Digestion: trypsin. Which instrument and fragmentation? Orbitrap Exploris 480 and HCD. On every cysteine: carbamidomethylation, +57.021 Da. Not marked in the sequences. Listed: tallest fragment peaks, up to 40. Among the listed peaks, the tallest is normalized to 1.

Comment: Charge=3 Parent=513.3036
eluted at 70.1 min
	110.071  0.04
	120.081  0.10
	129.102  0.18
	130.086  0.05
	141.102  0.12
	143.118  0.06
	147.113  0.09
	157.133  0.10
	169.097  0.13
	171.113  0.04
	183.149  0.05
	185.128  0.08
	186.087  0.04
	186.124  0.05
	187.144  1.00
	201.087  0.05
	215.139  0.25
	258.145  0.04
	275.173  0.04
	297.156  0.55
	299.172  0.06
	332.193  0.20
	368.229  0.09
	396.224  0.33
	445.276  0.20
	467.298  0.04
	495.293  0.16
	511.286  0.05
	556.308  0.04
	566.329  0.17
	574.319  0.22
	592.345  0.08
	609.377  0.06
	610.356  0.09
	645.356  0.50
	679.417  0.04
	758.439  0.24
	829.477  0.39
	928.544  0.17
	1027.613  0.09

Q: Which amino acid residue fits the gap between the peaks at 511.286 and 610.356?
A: The residue matching the gap of 99.070 is valine (V), residue mass 99.068.

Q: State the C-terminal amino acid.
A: Lysine, i.e. K.

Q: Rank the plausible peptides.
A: TLPAQVVALAELGQK - near certain

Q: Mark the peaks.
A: 129.102 y1-H2O | 130.086 y1-NH3 | 141.102 PA-CO internal | 143.118 VA-CO internal | 147.113 y1 | 157.133 AL-CO internal | 169.097 PA internal | 171.113 VA internal | 185.128 AL internal | 186.087 GQ internal | 187.144 a2 | 201.087 AE internal | 215.139 b2 | 258.145 y2-NH3 | 275.173 y2 | 297.156 PAQ internal | 299.172 AQV internal | 332.193 y3 | 396.224 PAQV internal | 445.276 y4 | 495.293 PAQVV internal | 511.286 b5 | 556.308 y5-H2O | 566.329 PAQVVA internal | 574.319 y5 | 592.345 b6-H2O | 610.356 b6 | 645.356 y6 | 758.439 y7 | 829.477 y8 | 928.544 y9 | 1027.613 y10

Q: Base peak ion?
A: The m/z 187.144 peak is a2, meaning the first 2 residues (TL), charge 1+, minus CO.

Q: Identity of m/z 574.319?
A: The ion y5 gives the peak at m/z 574.319; it corresponds to the last 5 residues (ELGQK), charge 1+.

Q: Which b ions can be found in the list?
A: b2, b5 and b6.